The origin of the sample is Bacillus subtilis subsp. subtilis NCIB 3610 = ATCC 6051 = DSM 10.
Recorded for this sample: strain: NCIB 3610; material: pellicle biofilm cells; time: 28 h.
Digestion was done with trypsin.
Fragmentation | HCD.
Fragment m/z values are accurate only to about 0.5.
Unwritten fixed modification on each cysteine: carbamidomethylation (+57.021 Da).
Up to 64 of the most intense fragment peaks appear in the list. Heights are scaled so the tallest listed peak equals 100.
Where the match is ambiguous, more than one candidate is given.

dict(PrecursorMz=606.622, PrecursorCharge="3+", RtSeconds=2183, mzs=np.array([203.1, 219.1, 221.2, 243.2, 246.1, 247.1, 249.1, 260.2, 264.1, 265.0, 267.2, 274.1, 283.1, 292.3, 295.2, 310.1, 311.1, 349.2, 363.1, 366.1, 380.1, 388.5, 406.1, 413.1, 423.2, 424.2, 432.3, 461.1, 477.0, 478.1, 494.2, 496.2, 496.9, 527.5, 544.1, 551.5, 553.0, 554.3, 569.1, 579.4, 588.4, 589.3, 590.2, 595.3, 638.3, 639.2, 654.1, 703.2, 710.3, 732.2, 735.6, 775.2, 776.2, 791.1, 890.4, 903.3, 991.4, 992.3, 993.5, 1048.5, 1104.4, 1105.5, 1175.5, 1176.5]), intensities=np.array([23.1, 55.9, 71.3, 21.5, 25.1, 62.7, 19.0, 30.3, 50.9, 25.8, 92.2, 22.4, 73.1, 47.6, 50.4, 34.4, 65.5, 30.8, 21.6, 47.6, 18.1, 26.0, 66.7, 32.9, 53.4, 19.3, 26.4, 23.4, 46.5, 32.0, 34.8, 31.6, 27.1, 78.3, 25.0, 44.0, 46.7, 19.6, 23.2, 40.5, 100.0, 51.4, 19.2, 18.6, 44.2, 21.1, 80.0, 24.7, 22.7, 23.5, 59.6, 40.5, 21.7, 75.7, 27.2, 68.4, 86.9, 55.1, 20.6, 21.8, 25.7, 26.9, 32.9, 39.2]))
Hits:
  GYQYMAITDHSQYLK [near certain, 99%]
PTMs: none | Elemental formula: C82H120N20O25S | Monoisotopic mass: 1816.8454 Da | Bond coverage: 11 of 14 | Species: Bacillus subtilis
Identified fragments: b2-H2O = 203.1, b2 = 221.2, y2-NH3 = 243.2, y2 = 260.2, b3 = 349.2, y6(2+) = 388.5, y3 = 423.2, y3 iso1 = 424.2, y8(2+) = 496.2, y9(2+) = 553.0, y10(2+) = 588.4, y5 = 638.3, y5 iso1 = 639.2, y11(2+) = 654.1, y12(2+) = 735.6, y6 = 775.2, y6 iso1 = 776.2, y7 = 890.4, y8 = 991.4, y8 iso1 = 992.3, y9 = 1104.4, y10 = 1175.5